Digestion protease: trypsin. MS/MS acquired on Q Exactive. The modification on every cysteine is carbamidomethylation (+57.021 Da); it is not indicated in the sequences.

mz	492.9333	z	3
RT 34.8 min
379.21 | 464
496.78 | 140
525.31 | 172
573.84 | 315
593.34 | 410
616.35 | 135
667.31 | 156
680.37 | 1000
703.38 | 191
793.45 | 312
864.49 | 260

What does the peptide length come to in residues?
The peptide is 14 residues long.

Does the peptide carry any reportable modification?
No modifications to list.

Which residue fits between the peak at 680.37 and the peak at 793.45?
Difference 113.08, in line with leucine or isoleucine (L/I) (residue mass 113.08).

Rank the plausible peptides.
QSDPGKAISTLFGR
Est. probability: 0.99

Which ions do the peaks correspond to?
379.21 = y3, 525.31 = y10++, 573.84 = y11++, 593.34 = y5, 667.31 = b7-NH3, 680.37 = y6, 793.45 = y7, 864.49 = y8

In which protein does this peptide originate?
indole-3-glycerol-phosphate synthase (AT9943_LOCUS21613, A0A7G2FGM4), residues 465 to 478; number of other genes with the same peptide: 1.